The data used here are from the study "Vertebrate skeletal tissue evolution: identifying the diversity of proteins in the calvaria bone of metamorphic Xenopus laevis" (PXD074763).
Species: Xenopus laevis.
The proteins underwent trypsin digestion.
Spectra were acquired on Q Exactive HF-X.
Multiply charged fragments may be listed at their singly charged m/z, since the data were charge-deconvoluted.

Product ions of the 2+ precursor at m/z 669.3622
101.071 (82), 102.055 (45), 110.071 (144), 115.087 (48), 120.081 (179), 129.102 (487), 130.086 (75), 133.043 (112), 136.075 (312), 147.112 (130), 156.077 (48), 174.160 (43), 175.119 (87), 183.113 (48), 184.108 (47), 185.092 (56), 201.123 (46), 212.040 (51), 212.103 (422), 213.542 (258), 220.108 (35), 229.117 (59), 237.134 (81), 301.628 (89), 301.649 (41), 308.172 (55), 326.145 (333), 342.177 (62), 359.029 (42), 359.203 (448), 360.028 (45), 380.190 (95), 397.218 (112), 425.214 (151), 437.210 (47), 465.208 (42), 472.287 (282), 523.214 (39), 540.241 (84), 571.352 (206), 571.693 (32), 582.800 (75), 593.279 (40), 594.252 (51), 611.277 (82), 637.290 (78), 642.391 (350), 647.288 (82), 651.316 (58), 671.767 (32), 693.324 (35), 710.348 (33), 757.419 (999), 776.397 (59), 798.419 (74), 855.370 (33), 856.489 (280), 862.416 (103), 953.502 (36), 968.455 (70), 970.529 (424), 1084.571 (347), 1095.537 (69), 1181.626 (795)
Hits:
* GVPNNVDAVLPSR 99%
Mods: none
Molecular formula: C57H96N18O19
Calculated mass: 1336.7099 Da
Precursor mass error: -0.0 ppm
Share of listed intensity explained: 65%
Bond coverage: 10 of 12
Residues the ladder does not order: G1-V2, P11-S12
What each peak is: {"175.12": "y1", "359.20": "y3", "472.29": "y4", "571.35": "y5", "642.39": "y6", "757.42": "y7", "856.49": "y8", "970.53": "y9", "1084.57": "y10", "1181.63": "y11", "342.18": "y3-NH3", "953.50": "y9-NH3", "582.80": "y11-NH3^2", "465.21": "b5-NH3", "129.10": "a2", "184.11": "internal PN-CO", "185.09": "internal PS", "212.10": "internal PN", "326.15": "internal PNN", "425.21": "internal VPNN", "540.24": "internal PNNVD", "611.28": "internal PNNVDA"}